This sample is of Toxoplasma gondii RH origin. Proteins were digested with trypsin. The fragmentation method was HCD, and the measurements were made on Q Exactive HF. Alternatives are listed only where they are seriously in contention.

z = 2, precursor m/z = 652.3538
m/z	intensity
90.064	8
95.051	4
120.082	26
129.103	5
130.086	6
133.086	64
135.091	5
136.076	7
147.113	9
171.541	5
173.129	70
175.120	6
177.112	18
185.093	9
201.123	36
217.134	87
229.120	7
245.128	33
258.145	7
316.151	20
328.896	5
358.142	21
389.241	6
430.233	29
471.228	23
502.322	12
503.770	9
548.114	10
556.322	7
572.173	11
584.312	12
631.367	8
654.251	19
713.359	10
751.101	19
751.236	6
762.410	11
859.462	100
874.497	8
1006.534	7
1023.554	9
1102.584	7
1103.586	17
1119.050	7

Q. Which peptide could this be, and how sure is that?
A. ISPFPMELLEK
Conf.: firm

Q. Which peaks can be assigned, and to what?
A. y7 859.462; int. PF-CO 217.134; a2 173.129; b2 201.123; int. PF 245.128; y7++ 430.233; imm F 120.082; int. PMEL 471.228; int. PME 358.142; y9 1103.586; y4 502.322; int. PMELL 584.312; y6 762.410; int. PMELLE 713.359; int. SP 185.093; y1 147.113; y8++ 503.770; y5 631.367; y8 1006.534; y2-H2O 258.145; y3 389.241; y1-NH3 130.086; y1-H2O 129.103

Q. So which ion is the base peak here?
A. The peak at m/z 859.462 is the ion y7, which here means the last 7 residues (PMELLEK), charge 1+.

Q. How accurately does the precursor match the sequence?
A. The m/z calculates to 652.3520, so the error is +2.8 ppm.

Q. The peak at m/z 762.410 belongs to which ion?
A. That's y6 at m/z 762.410, in other words the last 6 residues (MELLEK), charge 1+.

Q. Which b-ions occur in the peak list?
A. b2.